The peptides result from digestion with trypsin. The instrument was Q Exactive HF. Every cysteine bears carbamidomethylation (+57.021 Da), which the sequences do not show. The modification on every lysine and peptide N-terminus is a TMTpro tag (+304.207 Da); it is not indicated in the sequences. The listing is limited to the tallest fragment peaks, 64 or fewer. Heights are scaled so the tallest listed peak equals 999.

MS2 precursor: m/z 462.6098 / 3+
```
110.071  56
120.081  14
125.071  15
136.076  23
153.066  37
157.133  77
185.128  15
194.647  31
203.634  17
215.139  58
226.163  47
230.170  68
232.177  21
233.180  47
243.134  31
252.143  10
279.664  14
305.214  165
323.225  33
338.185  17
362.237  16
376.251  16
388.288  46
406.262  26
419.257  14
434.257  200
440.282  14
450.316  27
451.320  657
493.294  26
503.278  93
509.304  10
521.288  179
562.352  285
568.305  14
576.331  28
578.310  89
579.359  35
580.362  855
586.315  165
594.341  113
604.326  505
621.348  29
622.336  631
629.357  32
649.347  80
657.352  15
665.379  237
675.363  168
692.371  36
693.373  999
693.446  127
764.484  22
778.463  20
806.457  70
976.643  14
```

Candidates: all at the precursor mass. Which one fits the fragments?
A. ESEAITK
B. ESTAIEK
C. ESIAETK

Candidate B.

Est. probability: 99%
Peak annotations: y1 at 451.320, y1++ at 226.163, y2 at 580.362, y3 at 693.446, y4 at 764.484, b1 at 434.257, b2 at 521.288, b3 at 622.336, b4 at 693.373, b5 at 806.457, y2-H2O at 562.352, b2-H2O at 503.278, b3-H2O at 604.326, b4-H2O at 675.363, a1 at 406.262, a2 at 493.294, a3 at 594.341, a4 at 665.379, a5 at 778.463, AI-CO internal at 157.133, AI internal at 185.128, IE-CO internal at 215.139, IE internal at 243.134, tag ion at 305.214